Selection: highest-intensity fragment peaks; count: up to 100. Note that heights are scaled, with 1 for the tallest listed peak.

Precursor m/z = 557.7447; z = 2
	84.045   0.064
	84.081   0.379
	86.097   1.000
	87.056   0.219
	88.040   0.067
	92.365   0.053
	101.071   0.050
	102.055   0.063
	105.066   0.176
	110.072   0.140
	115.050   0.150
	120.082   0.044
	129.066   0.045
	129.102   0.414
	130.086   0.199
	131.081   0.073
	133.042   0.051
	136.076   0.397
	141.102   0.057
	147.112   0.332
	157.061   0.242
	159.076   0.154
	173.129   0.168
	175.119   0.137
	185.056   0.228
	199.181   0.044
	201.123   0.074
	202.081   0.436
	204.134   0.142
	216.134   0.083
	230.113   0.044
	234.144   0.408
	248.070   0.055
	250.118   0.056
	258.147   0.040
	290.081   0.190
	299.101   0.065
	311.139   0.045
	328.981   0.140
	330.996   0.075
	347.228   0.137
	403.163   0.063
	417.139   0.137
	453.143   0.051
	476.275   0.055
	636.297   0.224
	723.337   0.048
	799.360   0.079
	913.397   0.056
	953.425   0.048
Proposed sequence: SNNYC(cam)EISK (almost certain)
Modifications: carbamidomethylation on C5
Molecular formula: C45H71N13O18S
Error: -1.1 ppm
Bond coverage: 7 of 8
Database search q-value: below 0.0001
From protein: Glycoside hydrolase family 19 catalytic domain-containing protein (LOC100799642, I1J8E1)
Residues: 124-132
Protein's organism: Glycine max
Stretches of unproven order: S1-N2
Assignments:
84.045	imm(E-H2O)
84.081	imm(K-NH3)
86.097	imm(L/I)
87.056	imm(N)
102.055	imm(E)
129.102	y1-H2O
130.086	y1-NH3
133.042	imm(C(cam))
136.076	imm(Y)
147.112	y1
173.129	internal-IS-CO
185.056	b2-NH3
201.123	internal-IS
202.081	b2
216.134	y2-H2O
234.144	y2
290.081	internal-C(cam)E
299.101	b3-NH3
347.228	y3
403.163	internal-C(cam)EI
453.143	internal-YC(cam)E
476.275	y4
636.297	y5
799.360	y6
913.397	y7

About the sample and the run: Source organism: Glycine max. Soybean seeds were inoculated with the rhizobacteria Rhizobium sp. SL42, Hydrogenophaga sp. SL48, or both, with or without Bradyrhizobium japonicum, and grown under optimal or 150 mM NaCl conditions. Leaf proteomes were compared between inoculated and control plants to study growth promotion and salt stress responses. Sample details: material: leaf; setting: growth chamber, vermiculite; time: 28 days after planting. The proteins were cleaved with trypsin. Source instrument: Q Exactive HF.